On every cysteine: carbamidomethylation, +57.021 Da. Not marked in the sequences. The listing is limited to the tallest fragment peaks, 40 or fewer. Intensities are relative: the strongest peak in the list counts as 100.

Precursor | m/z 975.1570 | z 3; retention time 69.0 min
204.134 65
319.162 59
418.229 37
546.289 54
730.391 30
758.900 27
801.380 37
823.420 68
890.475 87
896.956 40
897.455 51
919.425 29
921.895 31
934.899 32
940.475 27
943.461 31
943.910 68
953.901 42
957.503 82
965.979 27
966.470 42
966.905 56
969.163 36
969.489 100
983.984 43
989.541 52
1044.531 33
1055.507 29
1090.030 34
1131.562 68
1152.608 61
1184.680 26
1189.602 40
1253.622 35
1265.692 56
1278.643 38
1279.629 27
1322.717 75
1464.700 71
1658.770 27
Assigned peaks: y2 at 204.134 | y3 at 319.162 | y4 at 418.229 | y5 at 546.289 | b13^2 at 730.391 | b14^2 at 758.900 | y15^2 at 801.380 | b15^2 at 823.420 | b8 at 890.475 | b16^2 at 896.956 | b16^2+i at 897.455 | b17^2 at 940.475 | y9 at 957.503 | parent-H2O^3 at 969.163 | parent-NH3^3 at 969.489 | b18^2 at 983.984 | b9 at 989.541 | y10 at 1044.531 | y11 at 1131.562 | b10 at 1152.608 | b22^2 at 1189.602 | b23^2 at 1253.622 | b11 at 1265.692 | y12 at 1278.643 | b12 at 1322.717 | y14 at 1464.700 | y16 at 1658.770
Best hit: RFTSLGIDVYIGHGEFSSPNTVQVN[Deamidated]GK
Posterior probability: 99%
Modifications: deamidation on N25
Molecular formula: C130H199N35O42
Error: -0.7 ppm
Explained intensity: 75%
Bonds covered: 15 of 26
Organism: Ectocarpus siliculosus
Order taken from the database: R1-D8, P19-V22, G26-K27

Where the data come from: The sample analysed here came from Ectocarpus siliculosus. Protein digestion was performed with trypsin. Instrument used: Q Exactive HF-X. Fragmentation used: HCD.